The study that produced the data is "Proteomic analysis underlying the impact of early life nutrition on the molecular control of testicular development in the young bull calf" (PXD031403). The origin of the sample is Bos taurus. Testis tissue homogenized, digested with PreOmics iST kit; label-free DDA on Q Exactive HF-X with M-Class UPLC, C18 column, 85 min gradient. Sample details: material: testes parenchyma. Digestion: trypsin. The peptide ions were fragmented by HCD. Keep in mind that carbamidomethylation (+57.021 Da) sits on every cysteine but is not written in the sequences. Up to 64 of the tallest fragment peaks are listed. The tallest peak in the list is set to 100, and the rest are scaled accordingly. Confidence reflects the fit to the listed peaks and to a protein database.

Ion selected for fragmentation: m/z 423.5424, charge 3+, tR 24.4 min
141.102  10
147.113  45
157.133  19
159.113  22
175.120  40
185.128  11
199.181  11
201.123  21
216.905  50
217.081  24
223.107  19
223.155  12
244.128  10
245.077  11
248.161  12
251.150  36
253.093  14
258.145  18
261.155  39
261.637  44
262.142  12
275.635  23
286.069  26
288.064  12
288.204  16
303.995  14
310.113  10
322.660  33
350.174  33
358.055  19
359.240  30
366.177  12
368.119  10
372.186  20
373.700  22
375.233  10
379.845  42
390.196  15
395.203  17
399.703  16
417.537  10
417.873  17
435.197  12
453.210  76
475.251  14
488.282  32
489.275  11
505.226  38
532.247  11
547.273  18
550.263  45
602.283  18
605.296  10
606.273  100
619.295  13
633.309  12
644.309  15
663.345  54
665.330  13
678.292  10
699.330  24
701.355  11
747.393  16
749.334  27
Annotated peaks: 147.113 y1; 261.155 y2; 390.196 y3; 505.226 y4; 606.273 y5; 251.150 b2; 366.177 b3; 453.210 b4; 550.263 b5; 275.635 b5²⁺; 663.345 b6; 244.128 y2-NH3; 372.186 y3-H2O; 399.703 y7-H2O²⁺; 435.197 b4-H2O; 532.247 b5-H2O; 223.155 a2; 417.537 precursor-H2O³⁺; 217.081 internal-TD; 245.077 internal-DE; 253.093 internal-HD
Rank 1: LHDSPLTDENK (99%)
Modified residues: none | Elemental formula: C53H85N15O21 | Theoretical neutral mass: 1267.6044 Da | Bonds covered: 9 of 10 | Protein: N-alpha-acetyltransferase 15, NatA auxiliary subunit (NAA15, A0AAA9RY84) | Location: 659-669 | Taxon: Bos taurus | Observed mass: 1267.605 Da